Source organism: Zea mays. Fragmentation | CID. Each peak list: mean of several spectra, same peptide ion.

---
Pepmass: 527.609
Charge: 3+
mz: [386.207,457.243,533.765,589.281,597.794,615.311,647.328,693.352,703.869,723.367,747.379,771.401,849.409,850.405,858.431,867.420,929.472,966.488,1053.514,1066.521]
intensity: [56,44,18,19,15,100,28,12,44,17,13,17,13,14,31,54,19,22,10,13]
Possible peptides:
1. SSLVQHASGVSAAPNR (99%)
Modified residues: none; Elemental formula: C65H109N23O23; Theoretical neutral mass: 1579.8067 Da; Backbone bonds with an ion: 12 of 15; Order not fixed by the main ion series: S2-L3, P14-R16
Marked peaks:
  386.21 y3
  457.24 y4
  533.77 y11++
  597.79 y12++
  615.31 y6
  647.33 y13++
  723.37 b7
  747.38 y15++
  771.40 y8
  849.41 b9-H2O
  850.41 b9-H2O isotope
  858.43 y9
  867.42 b9
  929.47 y10
  966.49 b10
  1053.51 b11
  1066.52 y11